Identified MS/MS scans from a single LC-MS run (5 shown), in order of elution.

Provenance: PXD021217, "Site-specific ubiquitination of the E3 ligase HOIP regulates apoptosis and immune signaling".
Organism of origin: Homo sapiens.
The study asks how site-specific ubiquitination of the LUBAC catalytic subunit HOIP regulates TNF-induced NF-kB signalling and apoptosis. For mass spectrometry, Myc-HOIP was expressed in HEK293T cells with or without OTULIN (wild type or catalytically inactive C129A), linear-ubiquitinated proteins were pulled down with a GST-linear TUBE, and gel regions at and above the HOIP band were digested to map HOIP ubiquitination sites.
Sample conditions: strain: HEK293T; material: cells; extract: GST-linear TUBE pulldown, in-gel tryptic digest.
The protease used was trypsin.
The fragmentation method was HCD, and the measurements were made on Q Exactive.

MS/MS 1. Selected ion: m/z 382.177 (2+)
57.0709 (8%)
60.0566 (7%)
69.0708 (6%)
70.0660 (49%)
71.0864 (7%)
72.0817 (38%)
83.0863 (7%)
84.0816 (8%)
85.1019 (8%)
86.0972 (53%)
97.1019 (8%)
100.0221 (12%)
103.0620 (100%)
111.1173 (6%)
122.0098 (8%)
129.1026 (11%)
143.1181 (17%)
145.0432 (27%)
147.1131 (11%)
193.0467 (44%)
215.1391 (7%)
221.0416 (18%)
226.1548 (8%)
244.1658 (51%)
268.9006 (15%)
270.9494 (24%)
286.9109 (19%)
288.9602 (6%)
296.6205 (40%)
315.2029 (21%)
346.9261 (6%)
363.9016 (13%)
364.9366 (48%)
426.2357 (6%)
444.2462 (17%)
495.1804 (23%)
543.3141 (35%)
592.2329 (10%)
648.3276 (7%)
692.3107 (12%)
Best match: AC[+45.9877]VEAPK
Chance of being right: 90%
Marked peaks: y(1) = 147.1131; y(2) = 244.1658; y(3) = 315.2029; y(4) = 444.2462; y(5) = 543.3141; y(6) = 692.3107; b(2) = 221.0416; y(1)-H2O = 129.1026; y(2)-H2O = 226.1548; y(4)-H2O = 426.2357; a(2) = 193.0467; imm(P) = 70.0660; imm(V) = 72.0817; imm(K-NH3) = 84.0816

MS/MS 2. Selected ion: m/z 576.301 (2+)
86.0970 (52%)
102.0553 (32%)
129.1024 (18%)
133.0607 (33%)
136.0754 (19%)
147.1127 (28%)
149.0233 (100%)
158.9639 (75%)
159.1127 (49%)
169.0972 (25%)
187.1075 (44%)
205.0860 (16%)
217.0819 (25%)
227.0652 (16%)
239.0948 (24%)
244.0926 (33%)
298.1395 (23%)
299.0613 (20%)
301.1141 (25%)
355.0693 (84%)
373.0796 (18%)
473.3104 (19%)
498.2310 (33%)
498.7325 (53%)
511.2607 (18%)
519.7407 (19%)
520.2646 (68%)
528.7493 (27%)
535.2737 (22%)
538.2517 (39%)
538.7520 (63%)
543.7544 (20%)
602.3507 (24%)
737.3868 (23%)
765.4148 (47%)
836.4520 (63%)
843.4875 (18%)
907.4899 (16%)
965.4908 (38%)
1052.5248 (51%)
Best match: VSEAYENLVK
Chance of being right: 99%
Marked peaks: y(1) = 147.1127; y(4) = 473.3104; y(5) = 602.3507; y(6) = 765.4148; y(7) = 836.4520; y(8) = 965.4908; y(9) = 1052.5248; b(2) = 187.1075; y(1)-H2O = 129.1024; b(2)-H2O = 169.0972; b(3)-H2O = 298.1395; a(2) = 159.1127; imm(L/I) = 86.0970; imm(E) = 102.0553; imm(Y) = 136.0754

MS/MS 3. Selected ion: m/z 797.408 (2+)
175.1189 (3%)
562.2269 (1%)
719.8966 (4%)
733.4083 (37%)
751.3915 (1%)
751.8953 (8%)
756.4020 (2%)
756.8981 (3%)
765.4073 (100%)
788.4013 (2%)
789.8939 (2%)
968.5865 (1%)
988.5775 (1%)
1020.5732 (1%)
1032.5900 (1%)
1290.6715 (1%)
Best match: M(+15.99)REEGLQLVSM(+15.99)IR
Chance of being right: 90%
Marked peaks: y(1) = 175.1189; y(9) = 1032.5900; y(11) = 1290.6715; b(4) = 562.2269; y(9)-CH4SO = 968.5865; parent-CH4SO²⁺ = 765.4073; parent-H2O²⁺ = 788.4013

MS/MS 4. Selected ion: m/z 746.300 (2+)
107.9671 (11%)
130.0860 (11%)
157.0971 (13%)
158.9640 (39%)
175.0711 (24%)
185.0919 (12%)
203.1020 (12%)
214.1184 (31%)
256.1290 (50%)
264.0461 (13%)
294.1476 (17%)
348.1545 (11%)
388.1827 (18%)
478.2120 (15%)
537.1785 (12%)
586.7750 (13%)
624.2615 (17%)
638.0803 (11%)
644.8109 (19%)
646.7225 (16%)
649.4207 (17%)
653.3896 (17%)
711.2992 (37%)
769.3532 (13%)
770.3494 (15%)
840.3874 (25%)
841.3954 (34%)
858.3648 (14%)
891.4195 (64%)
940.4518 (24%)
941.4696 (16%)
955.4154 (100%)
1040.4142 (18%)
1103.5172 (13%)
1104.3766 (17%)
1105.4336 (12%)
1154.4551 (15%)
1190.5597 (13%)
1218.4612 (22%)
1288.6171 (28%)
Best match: SSVNC[+45.9877]PFSSQDM[+15.9949]K
Chance of being right: 90%
Marked peaks: y(2) = 294.1476; y(5) = 624.2615; y(6) = 711.2992; y(7) = 858.3648; y(8) = 955.4154; y(8)²⁺ = 478.2120; y(10) = 1218.4612; b(2) = 175.0711; b(4) = 388.1827; b(5) = 537.1785; y(1)-NH3 = 130.0860; y(8)-CH4SO = 891.4195; y(9)-CH4SO = 1040.4142; y(10)-CH4SO = 1154.4551; b(3)-H2O = 256.1290

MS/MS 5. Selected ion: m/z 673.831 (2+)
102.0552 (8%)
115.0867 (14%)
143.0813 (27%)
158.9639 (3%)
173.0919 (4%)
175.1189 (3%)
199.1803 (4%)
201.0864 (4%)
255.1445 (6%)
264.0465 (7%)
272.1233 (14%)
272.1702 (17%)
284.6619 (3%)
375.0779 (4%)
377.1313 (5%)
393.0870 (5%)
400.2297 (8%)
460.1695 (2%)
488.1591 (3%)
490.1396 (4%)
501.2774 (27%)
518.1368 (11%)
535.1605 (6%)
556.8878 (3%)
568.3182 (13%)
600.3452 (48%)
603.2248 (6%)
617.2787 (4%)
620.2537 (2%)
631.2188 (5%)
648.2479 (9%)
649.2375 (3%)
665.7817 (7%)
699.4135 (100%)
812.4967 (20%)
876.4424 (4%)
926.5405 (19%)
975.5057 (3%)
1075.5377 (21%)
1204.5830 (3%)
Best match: AAEC[+45.9877]NIVVTQPR
Chance of being right: 90%
Marked peaks: y(1) = 175.1189; y(2) = 272.1702; y(3) = 400.2297; y(4) = 501.2774; y(5) = 600.3452; y(6) = 699.4135; y(7) = 812.4967; y(8) = 926.5405; y(9) = 1075.5377; y(10) = 1204.5830; b(2) = 143.0813; b(3) = 272.1233; b(5) = 535.1605; b(6) = 648.2479; y(2)-NH3 = 255.1445; b(5)-NH3 = 518.1368; b(6)-NH3 = 631.2188; a(2) = 115.0867; a(6) = 620.2537; int AE-CO = 173.0919; int AE = 201.0864; int C[+45.9877]N = 264.0465; int EC[+45.9877]N-H2O = 375.0779; int C[+45.9877]NI = 377.1313; int EC[+45.9877]N = 393.0870; imm(E) = 102.0552